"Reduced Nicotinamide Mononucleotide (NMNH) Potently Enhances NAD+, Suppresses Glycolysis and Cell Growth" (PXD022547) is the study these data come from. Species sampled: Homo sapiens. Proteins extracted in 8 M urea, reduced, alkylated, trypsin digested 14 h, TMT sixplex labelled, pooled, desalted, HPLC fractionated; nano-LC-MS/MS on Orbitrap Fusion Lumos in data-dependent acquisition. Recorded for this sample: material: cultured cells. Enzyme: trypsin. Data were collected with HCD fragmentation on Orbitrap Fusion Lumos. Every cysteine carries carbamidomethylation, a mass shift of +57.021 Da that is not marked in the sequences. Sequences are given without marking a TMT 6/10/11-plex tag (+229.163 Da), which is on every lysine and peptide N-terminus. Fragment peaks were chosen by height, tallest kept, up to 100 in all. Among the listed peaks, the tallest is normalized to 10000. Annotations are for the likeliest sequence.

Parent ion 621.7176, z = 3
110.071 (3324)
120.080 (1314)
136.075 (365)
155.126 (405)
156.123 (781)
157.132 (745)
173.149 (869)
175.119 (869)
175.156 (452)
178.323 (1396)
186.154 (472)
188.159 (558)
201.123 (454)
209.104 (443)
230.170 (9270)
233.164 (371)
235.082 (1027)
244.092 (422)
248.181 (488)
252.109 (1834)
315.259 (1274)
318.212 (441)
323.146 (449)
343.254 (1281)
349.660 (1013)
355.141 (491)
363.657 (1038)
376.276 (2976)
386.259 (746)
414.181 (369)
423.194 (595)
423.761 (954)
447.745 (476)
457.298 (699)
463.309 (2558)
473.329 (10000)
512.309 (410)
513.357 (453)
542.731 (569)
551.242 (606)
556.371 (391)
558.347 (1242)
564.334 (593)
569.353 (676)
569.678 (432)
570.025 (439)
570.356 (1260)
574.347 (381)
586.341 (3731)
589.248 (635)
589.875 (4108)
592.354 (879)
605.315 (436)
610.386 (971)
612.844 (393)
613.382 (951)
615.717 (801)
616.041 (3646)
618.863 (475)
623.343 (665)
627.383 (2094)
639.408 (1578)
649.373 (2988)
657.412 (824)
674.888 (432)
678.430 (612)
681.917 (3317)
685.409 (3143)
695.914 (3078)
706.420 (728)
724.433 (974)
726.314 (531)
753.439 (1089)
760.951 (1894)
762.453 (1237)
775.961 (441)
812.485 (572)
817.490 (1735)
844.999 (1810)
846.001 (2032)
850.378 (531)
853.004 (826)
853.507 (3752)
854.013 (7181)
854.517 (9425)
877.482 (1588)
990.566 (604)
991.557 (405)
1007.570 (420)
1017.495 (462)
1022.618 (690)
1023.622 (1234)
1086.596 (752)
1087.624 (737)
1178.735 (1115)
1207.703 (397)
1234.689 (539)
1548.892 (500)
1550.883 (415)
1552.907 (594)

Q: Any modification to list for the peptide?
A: No reportable modification.

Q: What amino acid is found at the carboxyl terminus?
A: That is lysine (K).

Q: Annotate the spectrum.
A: y1 = 376.28, y2 = 473.33, y3 = 610.39, y4 = 724.43, y6 = 1178.74, y6^2+ = 589.88, y7^2+ = 639.41, y9^2+ = 760.95, b1 = 343.25, b2 = 457.30, b3 = 586.34, b4 = 685.41, b7^2+ = 627.38, b8^2+ = 695.91, y4-18 = 706.42, a1 = 315.26, a3 = 558.35, a4 = 657.41, precursor-18^3+ = 615.72, precursor-17^3+ = 616.04, imm H = 110.07, cleaved tag = 230.17

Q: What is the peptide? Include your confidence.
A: LNEVPKNHPK, 99%

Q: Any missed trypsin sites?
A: The number of missed sites is 1: after K6.